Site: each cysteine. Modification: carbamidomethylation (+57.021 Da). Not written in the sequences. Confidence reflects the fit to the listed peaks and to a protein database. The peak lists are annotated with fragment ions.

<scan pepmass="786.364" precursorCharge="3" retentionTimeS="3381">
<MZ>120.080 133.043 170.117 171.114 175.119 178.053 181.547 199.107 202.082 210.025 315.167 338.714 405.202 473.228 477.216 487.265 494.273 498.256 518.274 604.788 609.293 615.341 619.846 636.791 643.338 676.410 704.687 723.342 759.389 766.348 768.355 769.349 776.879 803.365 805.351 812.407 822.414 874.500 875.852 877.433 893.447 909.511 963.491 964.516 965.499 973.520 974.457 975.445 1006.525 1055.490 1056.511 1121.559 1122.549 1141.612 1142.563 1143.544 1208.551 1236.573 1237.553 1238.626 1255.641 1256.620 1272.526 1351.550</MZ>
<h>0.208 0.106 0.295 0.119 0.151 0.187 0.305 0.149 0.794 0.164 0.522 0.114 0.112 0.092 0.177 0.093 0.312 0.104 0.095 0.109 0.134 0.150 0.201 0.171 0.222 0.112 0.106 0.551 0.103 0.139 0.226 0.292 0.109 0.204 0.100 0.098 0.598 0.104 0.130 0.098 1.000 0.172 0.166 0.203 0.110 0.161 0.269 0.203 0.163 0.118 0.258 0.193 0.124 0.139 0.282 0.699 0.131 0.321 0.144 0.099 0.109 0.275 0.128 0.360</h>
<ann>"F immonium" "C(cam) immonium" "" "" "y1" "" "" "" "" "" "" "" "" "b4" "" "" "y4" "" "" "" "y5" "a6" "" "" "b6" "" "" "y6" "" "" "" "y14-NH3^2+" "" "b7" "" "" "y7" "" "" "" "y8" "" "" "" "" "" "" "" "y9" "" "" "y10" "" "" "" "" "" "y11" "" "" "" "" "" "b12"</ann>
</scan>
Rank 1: GRVCGLCGNFDDIAVNDFATR
Reliability: 99%
Monoisotopic mass: 2356.0688 Da | Bond coverage: 12 of 20 | Neutral mass: 2356.070 Da | Order taken from the database: G1-C4, G5-L6, G8-F10, F18-T20

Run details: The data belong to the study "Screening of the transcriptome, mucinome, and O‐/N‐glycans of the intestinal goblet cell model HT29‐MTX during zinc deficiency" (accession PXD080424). The analysed material came from Homo sapiens. Protease for the digest: trypsin. Mass spectrometer Orbitrap Eclipse, fragmentation HCD.